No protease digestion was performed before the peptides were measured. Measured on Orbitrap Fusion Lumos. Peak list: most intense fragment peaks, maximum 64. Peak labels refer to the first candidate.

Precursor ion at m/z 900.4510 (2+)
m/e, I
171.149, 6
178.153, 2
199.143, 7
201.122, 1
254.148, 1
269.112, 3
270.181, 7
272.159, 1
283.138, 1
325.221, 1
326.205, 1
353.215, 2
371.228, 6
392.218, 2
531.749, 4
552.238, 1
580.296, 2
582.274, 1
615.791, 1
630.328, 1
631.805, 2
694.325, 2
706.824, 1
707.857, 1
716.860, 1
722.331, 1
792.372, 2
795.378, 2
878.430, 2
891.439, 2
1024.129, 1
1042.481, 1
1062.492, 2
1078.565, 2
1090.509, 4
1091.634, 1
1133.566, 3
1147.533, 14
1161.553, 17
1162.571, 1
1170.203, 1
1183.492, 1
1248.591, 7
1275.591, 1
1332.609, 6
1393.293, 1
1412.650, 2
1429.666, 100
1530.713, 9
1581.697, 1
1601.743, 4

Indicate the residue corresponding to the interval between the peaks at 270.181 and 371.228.
Subtraction gives 101.047, which matches the residue mass of threonine (T) (101.048).

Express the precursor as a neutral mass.
Evaluating 2 × (m/z − 1.00728) gives 1798.887 Da.

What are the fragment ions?
y13 = 1429.666 | y10 = 1147.533 | y14 = 1530.713 | b2 = 199.143 | b3 = 270.181 | a2 = 171.149 | y12 = 1332.609 | b4 = 371.228 | y15 = 1601.743 | y9 = 1090.509 | y2 = 269.112 | y7 = 878.430 | b11 = 1078.565 | y15-H2O^2+ = 792.372 | y13-NH3 = 1412.650 | precursor-H2O^2+ = 891.439 | b4-H2O = 353.215 | VAT-H2O internal = 254.148 | PGQGPD internal = 552.238 | PGQ internal = 283.138 | y11 = 1275.591 | y13-NH3^2+ = 706.824 | y6 = 722.331 | b14^2+ = 716.860 | VAT internal = 272.159 | b14-H2O^2+ = 707.857

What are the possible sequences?
VVATPGQGPDRPQEVSY [almost certain]

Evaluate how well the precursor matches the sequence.
The m/z calculates to 900.4498, so the error is +1.4 ppm.

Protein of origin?
Glycogen synthase kinase-3 beta (GSK3B, P49841, Homo sapiens), residues 40 to 56.

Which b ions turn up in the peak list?
b2, b3, b4, b11 and b14.